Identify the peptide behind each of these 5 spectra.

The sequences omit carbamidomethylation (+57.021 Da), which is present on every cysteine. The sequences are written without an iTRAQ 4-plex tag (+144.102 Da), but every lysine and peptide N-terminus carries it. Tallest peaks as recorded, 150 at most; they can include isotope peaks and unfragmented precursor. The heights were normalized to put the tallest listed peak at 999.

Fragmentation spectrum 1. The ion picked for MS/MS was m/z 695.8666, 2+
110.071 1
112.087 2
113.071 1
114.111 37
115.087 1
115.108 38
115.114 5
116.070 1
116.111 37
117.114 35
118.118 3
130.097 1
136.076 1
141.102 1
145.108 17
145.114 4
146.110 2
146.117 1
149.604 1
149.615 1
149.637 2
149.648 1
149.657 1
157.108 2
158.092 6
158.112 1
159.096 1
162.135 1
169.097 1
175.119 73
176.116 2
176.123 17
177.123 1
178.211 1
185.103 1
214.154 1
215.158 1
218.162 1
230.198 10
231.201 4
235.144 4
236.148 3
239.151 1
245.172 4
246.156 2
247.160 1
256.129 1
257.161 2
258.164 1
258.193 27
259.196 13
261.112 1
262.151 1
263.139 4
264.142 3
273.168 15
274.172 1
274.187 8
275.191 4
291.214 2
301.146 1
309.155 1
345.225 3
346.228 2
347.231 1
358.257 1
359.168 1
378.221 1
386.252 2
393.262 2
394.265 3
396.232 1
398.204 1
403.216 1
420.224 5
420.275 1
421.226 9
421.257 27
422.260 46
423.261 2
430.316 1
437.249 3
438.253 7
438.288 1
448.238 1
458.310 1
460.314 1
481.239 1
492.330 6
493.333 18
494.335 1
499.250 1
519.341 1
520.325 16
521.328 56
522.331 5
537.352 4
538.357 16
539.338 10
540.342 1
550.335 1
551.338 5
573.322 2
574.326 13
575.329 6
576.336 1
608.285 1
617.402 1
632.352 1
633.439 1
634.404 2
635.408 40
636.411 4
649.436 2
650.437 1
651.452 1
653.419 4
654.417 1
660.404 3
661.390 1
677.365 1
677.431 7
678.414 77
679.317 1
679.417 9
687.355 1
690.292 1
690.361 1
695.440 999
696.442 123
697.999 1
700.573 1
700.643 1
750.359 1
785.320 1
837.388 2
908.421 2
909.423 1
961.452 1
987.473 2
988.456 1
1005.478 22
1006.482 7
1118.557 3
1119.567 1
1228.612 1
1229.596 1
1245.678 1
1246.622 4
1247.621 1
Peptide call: QIPASAATMNSR, probability 99%
Formula: C54[13C]3H99N18[15N]O19S; Intensity explained: 17%; Source protein: Spermatogenesis-associated protein 20 (Spata20, Q80YT5); Location: 239-250
Ions assigned: [(112.09, "immonium R-NH3"), (114.11, "reporter ion"), (115.11, "reporter ion"), (115.11, "reporter ion"), (116.11, "reporter ion"), (117.11, "reporter ion"), (118.12, "reporter ion isotope"), (145.11, "cleaved tag"), (146.11, "cleaved tag isotope"), (157.11, "y(1)-H2O"), (158.09, "y(1)-NH3"), (158.11, "y(1)-H2O isotope"), (159.10, "y(1)-NH3 isotope"), (175.12, "y(1)"), (176.12, "y(1) isotope"), (245.17, "a(1)"), (256.13, "internal PAS"), (262.15, "y(2)"), (273.17, "b(1)"), (274.17, "b(1) isotope"), (358.26, "a(2)"), (359.17, "y(3)-NH3"), (386.25, "b(2)"), (398.20, "internal PASAA"), (499.25, "internal PASAAT"), (608.29, "y(5)"), (679.32, "y(6)"), (687.36, "precursor-NH3++"), (750.36, "y(7)"), (837.39, "y(8)"), (908.42, "y(9)"), (909.42, "y(9) isotope"), (987.47, "y(10)-H2O"), (988.46, "y(10)-NH3"), (1005.48, "y(10)"), (1006.48, "y(10) isotope"), (1118.56, "y(11)"), (1119.57, "y(11) isotope")]

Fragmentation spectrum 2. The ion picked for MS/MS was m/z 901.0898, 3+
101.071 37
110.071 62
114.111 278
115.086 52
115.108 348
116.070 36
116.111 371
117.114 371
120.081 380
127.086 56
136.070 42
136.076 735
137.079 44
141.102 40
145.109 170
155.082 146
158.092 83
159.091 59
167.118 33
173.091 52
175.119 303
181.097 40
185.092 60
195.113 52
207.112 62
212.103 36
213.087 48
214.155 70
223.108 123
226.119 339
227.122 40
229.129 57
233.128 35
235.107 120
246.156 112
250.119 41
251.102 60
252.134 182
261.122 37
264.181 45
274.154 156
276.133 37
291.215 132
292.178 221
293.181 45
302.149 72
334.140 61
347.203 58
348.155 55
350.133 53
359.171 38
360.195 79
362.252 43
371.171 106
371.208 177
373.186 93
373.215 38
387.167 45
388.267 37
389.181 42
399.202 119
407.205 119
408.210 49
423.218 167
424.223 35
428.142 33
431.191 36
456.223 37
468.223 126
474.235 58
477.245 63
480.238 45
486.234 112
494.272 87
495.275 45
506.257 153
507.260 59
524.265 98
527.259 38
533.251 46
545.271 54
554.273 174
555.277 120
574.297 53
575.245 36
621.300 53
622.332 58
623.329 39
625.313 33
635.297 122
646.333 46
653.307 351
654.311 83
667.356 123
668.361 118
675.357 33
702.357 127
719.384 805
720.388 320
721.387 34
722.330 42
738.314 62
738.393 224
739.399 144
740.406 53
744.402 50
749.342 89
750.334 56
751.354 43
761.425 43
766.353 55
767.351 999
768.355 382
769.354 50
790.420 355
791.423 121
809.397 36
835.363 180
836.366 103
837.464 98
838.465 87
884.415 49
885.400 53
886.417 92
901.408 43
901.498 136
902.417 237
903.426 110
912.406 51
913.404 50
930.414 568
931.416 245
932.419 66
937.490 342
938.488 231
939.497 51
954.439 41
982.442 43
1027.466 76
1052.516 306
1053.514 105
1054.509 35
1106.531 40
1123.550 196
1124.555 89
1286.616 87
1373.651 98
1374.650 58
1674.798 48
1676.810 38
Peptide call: FMTENYPPGFSYADFAPQFTAR, probability 99%
Formula: C124[13C]3H173N28[15N]O35S; Intensity explained: 75%; Source protein: Tissue alpha-L-fucosidase (Fuca1, Q99LJ1); Location: 78-99
Ions assigned: [(101.07, "immonium Q"), (114.11, "reporter ion"), (115.11, "reporter ion"), (116.11, "reporter ion"), (117.11, "reporter ion"), (120.08, "immonium F"), (127.09, "internal PG-CO"), (136.08, "immonium Y"), (137.08, "immonium Y isotope"), (145.11, "cleaved tag"), (155.08, "internal PG"), (158.09, "y(1)-NH3"), (167.12, "internal PP-CO"), (173.09, "internal TA"), (175.12, "y(1)"), (195.11, "internal PP"), (207.11, "internal FS-CO"), (223.11, "internal SY-CO"), (226.12, "internal PQ"), (227.12, "internal PQ isotope"), (229.13, "y(2)-NH3"), (233.13, "internal YP-CO"), (235.11, "internal FS"), (246.16, "y(2)"), (251.10, "internal SY"), (252.13, "internal PPG"), (261.12, "internal YP"), (264.18, "a(1)"), (276.13, "internal QF"), (292.18, "b(1)"), (293.18, "b(1) isotope"), (302.15, "internal PGF"), (334.14, "internal ADF"), (347.20, "y(3)"), (350.13, "internal YAD"), (360.20, "y(6)++"), (373.19, "internal PQF"), (389.18, "internal PGFS"), (399.20, "internal PPGF"), (423.22, "b(2)"), (424.22, "b(2) isotope"), (431.19, "internal DFAP"), (474.24, "internal PQFT"), (477.25, "y(4)-NH3"), (486.23, "internal PPGFS"), (494.27, "y(4)"), (495.28, "y(4) isotope"), (506.26, "b(3)-H2O"), (507.26, "b(3)-H2O isotope"), (524.27, "b(3)"), (545.27, "internal PQFTA"), (622.33, "y(5)"), (625.31, "a(4)"), (635.30, "b(4)-H2O"), (653.31, "b(4)"), (654.31, "b(4) isotope"), (702.36, "y(6)-NH3"), (719.38, "y(6)"), (720.39, "y(6) isotope"), (721.39, "y(6) 2nd isotope"), (749.34, "b(5)-H2O"), (767.35, "b(5)"), (768.36, "b(5) isotope"), (769.35, "b(5) 2nd isotope"), (790.42, "y(7)"), (791.42, "y(7) isotope"), (886.42, "y(16)++"), (902.42, "a(6)"), (903.43, "a(6) isotope"), (912.41, "b(6)-H2O"), (913.40, "b(6)-H2O isotope"), (930.41, "b(6)"), (931.42, "b(6) isotope"), (932.42, "b(6) 2nd isotope"), (937.49, "y(8)"), (938.49, "y(8) isotope"), (939.50, "y(8) 2nd isotope"), (1027.47, "b(7)"), (1052.52, "y(9)"), (1053.51, "y(9) isotope"), (1054.51, "y(9) 2nd isotope"), (1123.55, "y(10)"), (1124.56, "y(10) isotope"), (1286.62, "y(11)"), (1373.65, "y(12)"), (1374.65, "y(12) isotope"), (1674.80, "y(15)")]

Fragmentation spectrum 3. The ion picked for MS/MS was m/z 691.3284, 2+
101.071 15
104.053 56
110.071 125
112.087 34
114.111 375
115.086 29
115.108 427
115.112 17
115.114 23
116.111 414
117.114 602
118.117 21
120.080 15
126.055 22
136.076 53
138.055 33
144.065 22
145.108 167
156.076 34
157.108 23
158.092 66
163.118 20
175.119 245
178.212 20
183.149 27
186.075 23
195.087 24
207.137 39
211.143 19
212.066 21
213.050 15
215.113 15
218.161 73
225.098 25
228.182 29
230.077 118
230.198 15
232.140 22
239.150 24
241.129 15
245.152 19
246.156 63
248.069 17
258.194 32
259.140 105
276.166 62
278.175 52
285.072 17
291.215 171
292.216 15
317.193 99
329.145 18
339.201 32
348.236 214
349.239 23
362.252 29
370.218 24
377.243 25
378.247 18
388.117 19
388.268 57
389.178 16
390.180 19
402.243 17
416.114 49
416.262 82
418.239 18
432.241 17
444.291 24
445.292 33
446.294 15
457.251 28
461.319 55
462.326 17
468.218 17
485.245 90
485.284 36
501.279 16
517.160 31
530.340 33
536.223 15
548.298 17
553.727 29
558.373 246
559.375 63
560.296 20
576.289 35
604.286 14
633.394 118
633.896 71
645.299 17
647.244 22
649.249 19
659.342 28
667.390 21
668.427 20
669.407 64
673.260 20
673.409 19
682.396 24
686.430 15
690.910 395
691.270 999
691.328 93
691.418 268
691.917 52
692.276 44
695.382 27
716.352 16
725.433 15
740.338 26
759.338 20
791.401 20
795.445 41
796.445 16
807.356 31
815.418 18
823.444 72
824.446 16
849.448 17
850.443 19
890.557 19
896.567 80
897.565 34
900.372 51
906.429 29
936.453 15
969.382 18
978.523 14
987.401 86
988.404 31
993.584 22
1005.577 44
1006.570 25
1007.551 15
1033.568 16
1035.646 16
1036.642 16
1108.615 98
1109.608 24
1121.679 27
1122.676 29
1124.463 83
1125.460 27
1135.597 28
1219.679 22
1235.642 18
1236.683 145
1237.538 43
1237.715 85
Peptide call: IHSCFAMTDR, probability 99%
Formula: C55[13C]3H92N17[15N]O17S2; Intensity explained: 33%; Source protein: Acyl-Coenzyme A dehydrogenase family, member 12 (Acad12, D3Z7X0); Location: 279-288
Ions assigned: [(104.05, "immonium M"), (110.07, "immonium H"), (112.09, "immonium R-NH3"), (114.11, "reporter ion"), (115.11, "reporter ion"), (115.11, "reporter ion"), (115.11, "reporter ion"), (116.11, "reporter ion"), (117.11, "reporter ion"), (118.12, "reporter ion isotope"), (120.08, "immonium F"), (145.11, "cleaved tag"), (157.11, "y(1)-H2O"), (158.09, "y(1)-NH3"), (175.12, "y(1)"), (230.20, "a(1)"), (258.19, "b(1)"), (377.24, "b(2)-H2O"), (553.73, "y(9)-H2O++"), (691.33, "precursor++"), (740.34, "y(6)"), (900.37, "y(7)"), (987.40, "y(8)"), (988.40, "y(8) isotope"), (1124.46, "y(9)"), (1125.46, "y(9) isotope")]

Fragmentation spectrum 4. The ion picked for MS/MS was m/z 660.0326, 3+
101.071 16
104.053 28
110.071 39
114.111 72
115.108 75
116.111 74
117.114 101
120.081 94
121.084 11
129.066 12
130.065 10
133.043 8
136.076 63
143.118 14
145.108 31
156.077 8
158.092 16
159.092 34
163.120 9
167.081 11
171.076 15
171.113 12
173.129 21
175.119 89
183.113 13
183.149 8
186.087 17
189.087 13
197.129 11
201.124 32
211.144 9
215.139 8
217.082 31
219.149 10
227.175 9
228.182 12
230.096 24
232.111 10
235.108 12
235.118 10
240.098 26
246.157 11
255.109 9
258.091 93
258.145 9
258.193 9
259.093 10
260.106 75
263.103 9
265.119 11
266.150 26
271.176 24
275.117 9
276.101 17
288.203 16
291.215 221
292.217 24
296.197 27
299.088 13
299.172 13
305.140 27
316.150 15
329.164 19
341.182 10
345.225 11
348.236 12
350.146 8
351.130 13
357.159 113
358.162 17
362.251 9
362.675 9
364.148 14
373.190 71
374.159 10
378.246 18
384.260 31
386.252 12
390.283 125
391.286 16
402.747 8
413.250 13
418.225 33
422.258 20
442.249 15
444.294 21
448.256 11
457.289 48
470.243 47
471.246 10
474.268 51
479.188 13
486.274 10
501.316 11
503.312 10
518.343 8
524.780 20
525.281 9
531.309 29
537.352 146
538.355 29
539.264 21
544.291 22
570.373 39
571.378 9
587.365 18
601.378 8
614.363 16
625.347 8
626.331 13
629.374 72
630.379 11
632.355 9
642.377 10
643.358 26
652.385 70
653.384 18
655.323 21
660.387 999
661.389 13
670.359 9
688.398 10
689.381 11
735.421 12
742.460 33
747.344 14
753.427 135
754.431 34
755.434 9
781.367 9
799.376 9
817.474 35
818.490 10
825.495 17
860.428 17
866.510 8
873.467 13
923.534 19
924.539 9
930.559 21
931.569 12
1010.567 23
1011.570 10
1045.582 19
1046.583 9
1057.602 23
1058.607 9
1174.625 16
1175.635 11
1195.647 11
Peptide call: LAGALPHEDLPFWLVR, probability 90%
Formula: C92[13C]3H144N23[15N]O22; Intensity explained: 19%; Source protein: Lipase maturation factor 2 (Lmf2, Q8C3X8); Location: 156-171
Ions assigned: [(110.07, "immonium H"), (114.11, "reporter ion"), (115.11, "reporter ion"), (116.11, "reporter ion"), (117.11, "reporter ion"), (120.08, "immonium F"), (121.08, "immonium F isotope"), (145.11, "cleaved tag"), (158.09, "y(1)-NH3"), (159.09, "immonium W"), (175.12, "y(1)"), (258.19, "b(1)"), (386.25, "b(3)"), (402.75, "b(7)++"), (457.29, "b(4)"), (524.78, "b(9)++"), (525.28, "b(9)++ isotope"), (570.37, "b(5)"), (571.38, "b(5) isotope"), (817.47, "y(6)"), (930.56, "y(7)"), (931.57, "y(7) isotope"), (1045.58, "y(8)"), (1046.58, "y(8) isotope"), (1174.63, "y(9)"), (1175.64, "y(9) isotope")]

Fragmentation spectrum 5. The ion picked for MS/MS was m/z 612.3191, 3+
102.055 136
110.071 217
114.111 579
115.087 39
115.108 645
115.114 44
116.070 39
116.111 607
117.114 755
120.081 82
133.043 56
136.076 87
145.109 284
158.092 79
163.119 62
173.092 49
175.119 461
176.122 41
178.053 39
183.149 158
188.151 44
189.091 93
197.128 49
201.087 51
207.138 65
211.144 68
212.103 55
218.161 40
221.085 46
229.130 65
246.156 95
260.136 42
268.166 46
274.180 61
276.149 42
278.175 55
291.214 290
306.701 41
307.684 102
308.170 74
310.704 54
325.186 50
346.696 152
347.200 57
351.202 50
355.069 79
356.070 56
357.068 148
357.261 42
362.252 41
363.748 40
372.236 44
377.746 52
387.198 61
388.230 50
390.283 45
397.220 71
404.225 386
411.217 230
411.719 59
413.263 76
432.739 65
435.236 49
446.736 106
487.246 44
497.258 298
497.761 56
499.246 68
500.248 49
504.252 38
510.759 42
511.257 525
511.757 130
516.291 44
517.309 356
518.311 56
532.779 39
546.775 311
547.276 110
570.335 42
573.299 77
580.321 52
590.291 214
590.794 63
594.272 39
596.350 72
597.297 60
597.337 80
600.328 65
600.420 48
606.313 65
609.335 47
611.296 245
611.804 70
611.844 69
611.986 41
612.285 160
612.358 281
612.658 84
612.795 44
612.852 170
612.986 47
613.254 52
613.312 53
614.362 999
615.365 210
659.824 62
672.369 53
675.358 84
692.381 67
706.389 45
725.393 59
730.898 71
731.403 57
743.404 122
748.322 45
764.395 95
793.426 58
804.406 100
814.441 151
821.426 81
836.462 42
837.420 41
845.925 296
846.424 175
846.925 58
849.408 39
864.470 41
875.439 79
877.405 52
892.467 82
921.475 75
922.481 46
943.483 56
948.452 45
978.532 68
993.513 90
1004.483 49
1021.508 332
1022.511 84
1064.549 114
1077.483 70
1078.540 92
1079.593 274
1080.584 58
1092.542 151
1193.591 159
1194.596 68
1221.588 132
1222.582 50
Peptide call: YLRDEAEAEPLGTAR, probability 99%
Formula: C76[13C]3H127N22[15N]O27; Intensity explained: 61%; Source protein: Polyprenol dehydrogenase (Dhrsx, Q8VBZ0); Location: 293-307
Ions assigned: [(102.06, "immonium E"), (114.11, "reporter ion"), (115.11, "reporter ion"), (115.11, "reporter ion"), (116.11, "reporter ion"), (117.11, "reporter ion"), (136.08, "immonium Y"), (145.11, "cleaved tag"), (158.09, "y(1)-NH3"), (173.09, "internal TA"), (175.12, "y(1)"), (176.12, "y(1) isotope"), (183.15, "internal PL-CO"), (201.09, "internal EA"), (211.14, "internal PL"), (229.13, "y(2)-NH3"), (246.16, "y(2)"), (268.17, "internal PLG"), (307.68, "y(6)++"), (308.17, "b(1)"), (346.70, "b(4)++"), (347.20, "b(4)++ isotope"), (387.20, "y(4)-NH3"), (404.23, "y(4)"), (411.22, "b(5)++"), (411.72, "b(5)++ isotope"), (446.74, "b(6)++"), (499.25, "y(10)-NH3++"), (511.26, "b(7)++"), (511.76, "b(7)++ isotope"), (517.31, "y(5)"), (518.31, "y(5) isotope"), (546.78, "b(8)++"), (547.28, "b(8)++ isotope"), (596.35, "y(6)-H2O"), (597.34, "y(6)-NH3"), (606.31, "precursor-H2O+++"), (614.36, "y(6)"), (615.37, "y(6) isotope"), (659.82, "b(10)++"), (675.36, "b(4)-NH3"), (692.38, "b(4)"), (725.39, "y(7)-H2O"), (743.40, "y(7)"), (764.40, "y(14)++"), (804.41, "b(5)-NH3"), (814.44, "y(8)"), (821.43, "b(5)"), (864.47, "a(6)"), (875.44, "b(6)-NH3"), (892.47, "b(6)"), (943.48, "y(9)"), (993.51, "a(7)"), (1004.48, "b(7)-NH3"), (1021.51, "b(7)"), (1022.51, "b(7) isotope"), (1064.55, "a(8)"), (1092.54, "b(8)"), (1193.59, "a(9)"), (1194.60, "a(9) isotope"), (1221.59, "b(9)"), (1222.58, "b(9) isotope")]

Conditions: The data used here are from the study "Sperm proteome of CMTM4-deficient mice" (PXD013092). The biological source of the sample is Mus musculus. Protein digestion was performed with trypsin. Which instrument? Q Exactive.